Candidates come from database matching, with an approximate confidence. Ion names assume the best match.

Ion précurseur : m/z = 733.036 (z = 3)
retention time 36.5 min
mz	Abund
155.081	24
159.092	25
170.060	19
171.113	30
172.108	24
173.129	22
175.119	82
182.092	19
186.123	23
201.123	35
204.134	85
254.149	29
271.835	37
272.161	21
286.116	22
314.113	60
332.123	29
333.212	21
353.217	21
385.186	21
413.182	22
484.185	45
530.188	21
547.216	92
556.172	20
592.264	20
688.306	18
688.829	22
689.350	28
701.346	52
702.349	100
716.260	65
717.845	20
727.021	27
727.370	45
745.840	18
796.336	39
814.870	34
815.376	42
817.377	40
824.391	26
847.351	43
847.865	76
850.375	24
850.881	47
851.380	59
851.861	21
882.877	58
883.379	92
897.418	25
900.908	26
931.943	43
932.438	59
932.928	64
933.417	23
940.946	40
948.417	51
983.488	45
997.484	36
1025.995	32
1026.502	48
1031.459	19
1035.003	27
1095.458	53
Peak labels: 186.123 y2-H2O; 204.134 y2; 701.346 b12++; 727.370 parent-NH3+++; 815.376 b15-NH3++; 897.418 b16++; 931.943 b17-H2O++; 932.438 b17-NH3++; 940.946 b17++; 997.484 b18++; 1025.995 b19++; 1026.502 b19++ iso1
What it could be:
1) HRAEAPPLEREDSGTFSLGK (90%)
PTMs: none | Calculated mass: 2196.0923 Da | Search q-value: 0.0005 | Taxon: Homo sapiens | Observed mass: 2196.086 Da | Residues the ladder does not order: H1-D12, S13-F16

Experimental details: Sample from Homo sapiens. Sample details: strain: HEK293; material: cell lysate; extract: GFP-Trap affinity pull-down. Protein digestion was performed with trypsin. For these measurements the instrument was Q Exactive HF-X and fragmentation was done by HCD.